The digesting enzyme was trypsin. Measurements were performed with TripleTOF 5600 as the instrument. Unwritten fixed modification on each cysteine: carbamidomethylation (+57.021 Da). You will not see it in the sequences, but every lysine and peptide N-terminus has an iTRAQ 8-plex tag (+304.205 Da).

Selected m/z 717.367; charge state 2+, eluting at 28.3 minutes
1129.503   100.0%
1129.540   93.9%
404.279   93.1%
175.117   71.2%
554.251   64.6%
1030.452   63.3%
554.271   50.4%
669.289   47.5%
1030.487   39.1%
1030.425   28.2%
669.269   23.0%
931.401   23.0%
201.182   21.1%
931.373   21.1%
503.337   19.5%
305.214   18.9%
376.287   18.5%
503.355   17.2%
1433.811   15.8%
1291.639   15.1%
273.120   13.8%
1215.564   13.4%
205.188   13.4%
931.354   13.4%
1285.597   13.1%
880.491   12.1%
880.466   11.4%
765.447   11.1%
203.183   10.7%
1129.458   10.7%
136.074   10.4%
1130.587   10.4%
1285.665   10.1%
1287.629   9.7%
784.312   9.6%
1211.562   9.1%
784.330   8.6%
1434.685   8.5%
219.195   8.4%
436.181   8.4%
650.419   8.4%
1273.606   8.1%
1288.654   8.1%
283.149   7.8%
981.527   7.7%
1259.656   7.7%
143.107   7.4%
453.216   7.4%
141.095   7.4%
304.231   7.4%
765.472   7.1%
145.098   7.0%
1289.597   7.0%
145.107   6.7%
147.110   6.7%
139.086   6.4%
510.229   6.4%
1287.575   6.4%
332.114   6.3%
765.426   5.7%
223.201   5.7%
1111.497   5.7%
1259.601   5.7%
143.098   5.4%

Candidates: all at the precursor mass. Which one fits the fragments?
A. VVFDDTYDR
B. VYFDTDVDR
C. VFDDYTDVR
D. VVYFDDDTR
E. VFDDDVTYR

Option A, VVFDDTYDR.

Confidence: 99%
Ions assigned: b1 404.279; y1 175.117; y4 554.251; y8 1030.452; y5 669.289; y7 931.373; intact tag 305.214; a1 376.287; b2 503.355; y2-NH3 273.120; b5 880.466; b4 765.447; immonium Y 136.074; y6 784.312; y3-NH3 436.181; b3 650.419; b6 981.527; y3 453.216; b8 1259.601